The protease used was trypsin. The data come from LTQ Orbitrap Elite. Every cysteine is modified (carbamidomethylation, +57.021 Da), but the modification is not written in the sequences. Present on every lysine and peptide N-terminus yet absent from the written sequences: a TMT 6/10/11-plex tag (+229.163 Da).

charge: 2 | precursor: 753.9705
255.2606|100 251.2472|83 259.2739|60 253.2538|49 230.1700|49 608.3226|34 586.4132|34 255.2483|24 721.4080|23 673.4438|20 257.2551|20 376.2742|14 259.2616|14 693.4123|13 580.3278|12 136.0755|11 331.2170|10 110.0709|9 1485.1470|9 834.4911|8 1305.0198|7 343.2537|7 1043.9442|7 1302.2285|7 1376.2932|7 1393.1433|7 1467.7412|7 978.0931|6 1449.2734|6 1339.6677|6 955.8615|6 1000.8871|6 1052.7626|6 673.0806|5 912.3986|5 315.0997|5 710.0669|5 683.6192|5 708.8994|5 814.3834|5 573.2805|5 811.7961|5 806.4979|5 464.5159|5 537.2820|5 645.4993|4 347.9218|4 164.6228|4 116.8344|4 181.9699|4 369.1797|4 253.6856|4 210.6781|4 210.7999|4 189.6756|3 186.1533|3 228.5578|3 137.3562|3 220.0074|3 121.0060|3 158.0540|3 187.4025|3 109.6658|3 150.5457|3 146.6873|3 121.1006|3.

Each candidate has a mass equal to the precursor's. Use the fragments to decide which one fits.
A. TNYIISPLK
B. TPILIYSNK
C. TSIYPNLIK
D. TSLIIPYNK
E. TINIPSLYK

Option A, TNYIISPLK. How many b and y ions does each candidate match? 7 for A, 2 for B, 2 for C, 2 for D and 2 for E.

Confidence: very strong
Peak identities: 230.17 (intact tag), 608.32 (b3), 586.41 (y3), 721.41 (b4), 673.44 (y4), 376.27 (y1), 693.41 (a4), 580.33 (a3), 136.08 (imm Y), 331.22 (b1), 834.49 (b5), 806.50 (a5)